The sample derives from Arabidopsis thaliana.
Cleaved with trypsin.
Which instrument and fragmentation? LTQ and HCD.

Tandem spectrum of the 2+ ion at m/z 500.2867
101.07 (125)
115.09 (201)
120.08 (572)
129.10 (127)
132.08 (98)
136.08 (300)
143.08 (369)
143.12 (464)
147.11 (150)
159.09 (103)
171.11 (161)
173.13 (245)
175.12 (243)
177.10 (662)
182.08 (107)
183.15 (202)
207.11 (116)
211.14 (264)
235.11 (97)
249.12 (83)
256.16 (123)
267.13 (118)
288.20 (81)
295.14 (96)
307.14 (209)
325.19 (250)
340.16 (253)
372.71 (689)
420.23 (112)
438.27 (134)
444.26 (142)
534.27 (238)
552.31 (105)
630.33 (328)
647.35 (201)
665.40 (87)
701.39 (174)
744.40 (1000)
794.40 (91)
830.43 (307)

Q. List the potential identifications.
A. AALPLNLC(cam)K
Conf.: 0.99

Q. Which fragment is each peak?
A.
- a2, 115.09
- y1-H2O, 129.10
- b2, 143.08
- y1, 147.11
- b3, 256.16
- y2, 307.14
- int(PLN), 325.19
- y6²⁺, 372.71
- y3, 420.23
- int(LPLN), 438.27
- y4, 534.27
- y5, 647.35
- y6, 744.40

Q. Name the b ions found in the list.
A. b2 and b3.

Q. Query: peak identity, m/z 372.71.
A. The peak at m/z 372.71 belongs to y6²⁺, i.e. the last 6 residues (PLNLCK), charge 2+.